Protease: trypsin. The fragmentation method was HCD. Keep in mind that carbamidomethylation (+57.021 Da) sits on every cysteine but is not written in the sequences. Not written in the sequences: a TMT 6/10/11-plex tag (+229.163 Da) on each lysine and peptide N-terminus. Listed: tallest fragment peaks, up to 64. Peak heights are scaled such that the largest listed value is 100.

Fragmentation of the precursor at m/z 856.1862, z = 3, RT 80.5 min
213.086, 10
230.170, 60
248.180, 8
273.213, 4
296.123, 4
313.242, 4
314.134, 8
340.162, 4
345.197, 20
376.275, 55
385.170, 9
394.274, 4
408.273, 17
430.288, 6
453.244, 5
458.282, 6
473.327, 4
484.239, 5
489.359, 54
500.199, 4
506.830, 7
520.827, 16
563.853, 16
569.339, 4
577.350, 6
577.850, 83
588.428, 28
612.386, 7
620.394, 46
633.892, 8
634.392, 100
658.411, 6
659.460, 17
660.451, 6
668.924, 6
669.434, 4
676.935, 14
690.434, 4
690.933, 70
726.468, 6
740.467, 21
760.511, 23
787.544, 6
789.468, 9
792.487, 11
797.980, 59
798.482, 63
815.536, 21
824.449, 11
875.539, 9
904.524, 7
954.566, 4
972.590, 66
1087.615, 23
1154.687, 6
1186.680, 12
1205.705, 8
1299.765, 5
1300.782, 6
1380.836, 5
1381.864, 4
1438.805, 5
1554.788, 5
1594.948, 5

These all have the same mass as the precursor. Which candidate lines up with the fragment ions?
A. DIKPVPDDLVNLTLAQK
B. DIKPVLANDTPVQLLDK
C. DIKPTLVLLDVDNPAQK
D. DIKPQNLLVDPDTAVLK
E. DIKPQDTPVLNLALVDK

Pick D, DIKPQNLLVDPDTAVLK. Counting the matched b and y ions gives 6 for A, 5 for B, 5 for C, 22 for D and 6 for E.

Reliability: very high
Peak labels:
213.086,internal DP
230.170,tag ion
296.123,internal PDT-H2O
314.134,internal PDT
340.162,internal PQN
345.197,b1
376.275,y1
385.170,internal PDTA
408.273,b3++
430.288,a2
453.244,internal PQNL
458.282,b2
484.239,internal PDTAV
489.359,y2
520.827,b5++
569.339,b6-NH3++
577.850,b6++
588.428,y3
634.392,b7++
659.460,y4
690.933,b8++
740.467,b9++
760.511,y5
787.544,a3
789.468,b10-NH3++
797.980,b10++
798.482,b10++ isotope
815.536,b3
875.539,y6
972.590,y7
1087.615,y8
1154.687,b6
1186.680,y9
1299.765,y10
1594.948,b10